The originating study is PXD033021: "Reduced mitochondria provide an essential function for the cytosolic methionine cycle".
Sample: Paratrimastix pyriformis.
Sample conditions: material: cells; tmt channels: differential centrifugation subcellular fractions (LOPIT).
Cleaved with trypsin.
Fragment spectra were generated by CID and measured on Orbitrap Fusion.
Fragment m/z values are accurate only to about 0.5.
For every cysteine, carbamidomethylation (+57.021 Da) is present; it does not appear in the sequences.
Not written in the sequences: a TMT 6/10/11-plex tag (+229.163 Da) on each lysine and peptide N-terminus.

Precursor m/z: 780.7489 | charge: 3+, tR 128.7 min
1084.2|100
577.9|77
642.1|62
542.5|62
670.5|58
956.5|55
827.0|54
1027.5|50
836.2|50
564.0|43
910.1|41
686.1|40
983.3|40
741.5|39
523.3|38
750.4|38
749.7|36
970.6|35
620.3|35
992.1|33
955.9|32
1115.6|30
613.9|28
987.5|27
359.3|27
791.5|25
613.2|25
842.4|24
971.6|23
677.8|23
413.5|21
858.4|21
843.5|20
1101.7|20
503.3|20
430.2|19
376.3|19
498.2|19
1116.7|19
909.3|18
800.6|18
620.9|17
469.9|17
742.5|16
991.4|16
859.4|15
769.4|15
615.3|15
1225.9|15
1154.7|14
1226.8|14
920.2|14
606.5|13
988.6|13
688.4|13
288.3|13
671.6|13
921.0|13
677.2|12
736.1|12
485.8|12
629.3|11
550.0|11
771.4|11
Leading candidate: IGELEAQLAAGAEDQNAAALR (0.99)
Share of listed intensity explained: 31% | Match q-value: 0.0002 | Source protein: Coiled-coil domain-containing protein (DUF2037) (PAPYR_3287, A0ABQ8UQC3) | Location: 456-476 | Taxon: Paratrimastix pyriformis
Annotation:
1084.2|100 unassigned
577.9|77 unassigned
642.1|62 b11(2+)
542.5|62 unassigned
670.5|58 unassigned
956.5|55 unassigned
827.0|54 unassigned
1027.5|50 b19(2+)
836.2|50 unassigned
564.0|43 unassigned
910.1|41 unassigned
686.1|40 y14(2+)
983.3|40 unassigned
741.5|39 unassigned
523.3|38 unassigned
750.4|38 unassigned
749.7|36 y15(2+)
970.6|35 b7
620.3|35 unassigned
992.1|33 unassigned
955.9|32 b17(2+)
1115.6|30 y11
613.9|28 unassigned
987.5|27 y9
359.3|27 y3
791.5|25 unassigned
613.2|25 unassigned
842.4|24 b6
971.6|23 b7 isotope
677.8|23 unassigned
413.5|21 unassigned
858.4|21 y8
843.5|20 unassigned
1101.7|20 unassigned
503.3|20 unassigned
430.2|19 y4
376.3|19 unassigned
498.2|19 unassigned
1116.7|19 y11 isotope
909.3|18 unassigned
800.6|18 unassigned
620.9|17 unassigned
469.9|17 unassigned
742.5|16 unassigned
991.4|16 unassigned
859.4|15 unassigned
769.4|15 unassigned
615.3|15 y6
1225.9|15 b10
1154.7|14 b9
1226.8|14 b10 isotope
920.2|14 unassigned
606.5|13 unassigned
988.6|13 y9 isotope
688.4|13 unassigned
288.3|13 y2
671.6|13 unassigned
921.0|13 unassigned
677.2|12 unassigned
736.1|12 unassigned
485.8|12 unassigned
629.3|11 y13(2+)
550.0|11 unassigned
771.4|11 b5